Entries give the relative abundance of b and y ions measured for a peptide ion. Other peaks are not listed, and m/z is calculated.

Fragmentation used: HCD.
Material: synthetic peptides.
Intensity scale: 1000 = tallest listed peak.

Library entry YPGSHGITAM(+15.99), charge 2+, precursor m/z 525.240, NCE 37
166.053		1000 "y1",
237.090		290 "y2",
261.123		30 "b2",
300.132		20 "b6++",
338.138		70 "y3",
405.177		10 "b4",
443.708		60 "y9++",
508.244		10 "y5",
542.236		30 "b5",
599.257		80 "b6",
645.302		20 "y6",
712.341		40 "b7",
789.356		40 "y8",
813.389		30 "b8",
884.426		20 "b9",
886.409		40 "y9"

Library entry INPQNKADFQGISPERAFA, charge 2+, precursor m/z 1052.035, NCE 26
690.357		57 "y6",
777.389		114 "y7",
881.448		57 "b8",
933.977		29 "b17++",
938.471		1000 "y17++",
947.495		57 "y9",
995.492		114 "y18++",
1007.511		57 "b18++",
1075.553		29 "y10",
1222.621		57 "y11",
1337.648		29 "y12",
1408.686		86 "y13"

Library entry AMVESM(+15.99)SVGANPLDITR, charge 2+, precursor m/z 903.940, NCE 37
175.119		180 "y1",
203.085		460 "b2",
276.167		130 "y2",
302.153		120 "b3",
389.251		460 "y3",
431.196		40 "b4",
504.278		140 "y4",
617.362		30 "y5",
714.414		470 "y6",
828.457		250 "y7",
899.495		150 "y8",
956.516		1000 "y9",
1055.584		240 "y10",
1142.616		410 "y11",
1289.652		30 "y12",
1376.684		40 "y13"

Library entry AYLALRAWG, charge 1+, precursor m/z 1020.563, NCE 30
235.108		320 "b2",
262.119		1000 "y2",
348.192		880 "b3",
419.229		800 "b4",
489.257		260 "y4",
532.313		280 "b5",
602.341		140 "y5",
673.378		130 "y6",
688.414		930 "b6",
759.451		300 "b7",
945.531		280 "b8"

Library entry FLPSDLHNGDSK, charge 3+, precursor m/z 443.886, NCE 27
147.113		30 "y1",
234.145		340 "y2",
261.160		150 "b2",
329.151		10 "y6++",
385.693		40 "y7++",
406.193		30 "y4",
443.207		30 "y8++",
486.723		130 "y9++",
520.236		90 "y5",
535.249		1000 "y10++",
591.791		20 "y11++",
657.295		100 "y6",
770.379		50 "y7",
885.406		70 "y8",
972.438		110 "y9"

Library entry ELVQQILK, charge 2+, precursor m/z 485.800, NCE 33
147.113		530 "y1",
243.134		360 "b2",
260.197		440 "y2",
364.737		80 "y6++",
373.281		290 "y3",
501.340		440 "y4",
598.320		50 "b5",
629.398		960 "y5",
728.466		1000 "y6"

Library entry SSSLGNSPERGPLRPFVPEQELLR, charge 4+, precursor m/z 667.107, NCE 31
175.071		140 "b2",
175.119		80 "y1",
262.103		40 "b3",
288.203		10 "y2",
401.287		30 "y3",
442.745		40 "y7++",
530.330		20 "y4",
603.016		40 "y15+++",
678.381		40 "y17+++",
707.392		80 "y18+++",
745.406		160 "y19+++",
764.413		1000 "y20+++",
787.431		20 "y6",
797.459		10 "y13++",
802.108		370 "y21+++",
825.970		20 "y14++",
831.119		690 "y22+++",
860.129		80 "y23+++",
884.484		50 "y7",
891.468		20 "b17++",
1227.673		30 "y10"

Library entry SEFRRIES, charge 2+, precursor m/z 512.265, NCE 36
106.050		60 "y1",
217.082		330 "b2",
235.092		20 "y2",
330.693		10 "y5++",
338.680		120 "b5++",
395.222		40 "b6++",
404.227		540 "y6++",
459.743		200 "b7++",
468.749		1000 "y7++",
504.278		80 "y4",
520.251		20 "b4"

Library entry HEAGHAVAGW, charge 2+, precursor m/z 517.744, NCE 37
205.097		210 "y1",
262.119		180 "y2",
266.617		1000 "b5++",
302.135		710 "b6++",
333.156		20 "y3",
351.670		140 "b7++",
387.188		40 "b8++",
395.167		90 "b4",
415.699		20 "b9++",
532.226		210 "b5",
603.263		240 "b6",
702.332		60 "b7",
773.369		20 "b8",
830.390		20 "b9"

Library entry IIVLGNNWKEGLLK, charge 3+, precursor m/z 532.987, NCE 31
147.113		100 "y1",
227.175		330 "b2",
260.197		70 "y2",
326.244		70 "b3",
430.302		60 "y4",
494.285		20 "y8++",
551.306		60 "y9++",
559.345		60 "y5",
579.817		480 "y10++",
636.359		620 "y11++",
685.893		1000 "y12++",
687.440		80 "y6",
742.435		130 "y13++",
873.519		60 "y7",
987.562		40 "y8",
1101.605		20 "y9",
1158.627		180 "y10",
1224.674		20 "b11",
1271.711		30 "y11"